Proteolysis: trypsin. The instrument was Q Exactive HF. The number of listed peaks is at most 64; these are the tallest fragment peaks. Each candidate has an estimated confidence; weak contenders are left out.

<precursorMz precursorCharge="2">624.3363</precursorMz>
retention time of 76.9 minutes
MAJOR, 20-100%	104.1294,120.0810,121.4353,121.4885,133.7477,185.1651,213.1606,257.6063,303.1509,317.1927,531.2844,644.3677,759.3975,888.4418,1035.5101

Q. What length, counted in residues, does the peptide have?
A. Length: 11 residues.

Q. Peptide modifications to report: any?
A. Yes, it carries deamidation on N8.

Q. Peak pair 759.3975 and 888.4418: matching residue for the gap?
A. A residue mass of 129.0426, that of glutamate (E), matches the observed gap of 129.0443.

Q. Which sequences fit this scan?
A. VLFEDIVN[Deamidated]AAR [very strong]

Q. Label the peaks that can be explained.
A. 317.1927 -> y3+; 531.2844 -> y5+; 644.3677 -> y6+; 759.3975 -> y7+; 888.4418 -> y8+; 1035.5101 -> y9+; 213.1606 -> b2+; 185.1651 -> a2+; 120.0810 -> immonium F

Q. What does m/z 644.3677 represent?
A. At m/z 644.3677: y6+, corresponding to the last 6 residues (IVNAAR), charge 1+.

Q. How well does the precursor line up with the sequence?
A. Expected m/z 624.3352; deviation +1.8 ppm.

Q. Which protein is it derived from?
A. Flagellar hook-associated protein 3 (flgL, Q9AGJ3, Pseudomonas aeruginosa), residues 181 to 191.

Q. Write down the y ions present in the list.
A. y3, y5, y6, y7, y8 and y9.